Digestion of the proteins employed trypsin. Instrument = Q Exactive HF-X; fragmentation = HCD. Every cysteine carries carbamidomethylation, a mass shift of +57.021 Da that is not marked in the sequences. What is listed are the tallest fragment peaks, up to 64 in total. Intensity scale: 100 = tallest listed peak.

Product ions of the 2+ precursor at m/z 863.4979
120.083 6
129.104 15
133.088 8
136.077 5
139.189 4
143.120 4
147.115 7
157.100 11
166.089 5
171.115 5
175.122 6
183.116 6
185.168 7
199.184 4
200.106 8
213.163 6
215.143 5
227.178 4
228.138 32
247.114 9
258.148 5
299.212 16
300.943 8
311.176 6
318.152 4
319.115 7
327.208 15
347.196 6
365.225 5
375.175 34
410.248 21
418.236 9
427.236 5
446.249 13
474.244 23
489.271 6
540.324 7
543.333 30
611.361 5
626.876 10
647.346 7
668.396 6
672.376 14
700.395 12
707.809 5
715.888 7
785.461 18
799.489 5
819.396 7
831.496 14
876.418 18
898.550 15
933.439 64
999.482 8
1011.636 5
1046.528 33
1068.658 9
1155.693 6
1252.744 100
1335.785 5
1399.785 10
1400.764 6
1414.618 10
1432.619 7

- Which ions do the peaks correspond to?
  y12 (1252.744), internal GAVM[Oxidation] (375.175), b3 (228.138), y5 (543.333), b5 (474.244), b5-CH4SO (410.248), y7 (785.461), a4 (299.212), y8 (898.550), a2 (129.104), b4 (327.208), y6 (672.376), parent-CH4SO^2 (831.496), a5 (446.249), y13^2 (700.395), b2 (157.100), y13 (1399.785), y12^2 (626.876), y10 (1068.658), internal VM[Oxidation] (247.114), y11 (1155.693), y1 (175.122), y13-CH4SO^2 (668.396), y13-CH4SO (1335.785), internal AV (171.115), internal SGL (258.148), y9 (1011.636), internal AVM[Oxidation] (318.152), internal LI (227.178), internal LI-CO (199.184), internal AV-CO (143.120)

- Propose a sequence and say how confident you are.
  VGAVM[Oxidation]PSGLIIEPSALR (almost certain)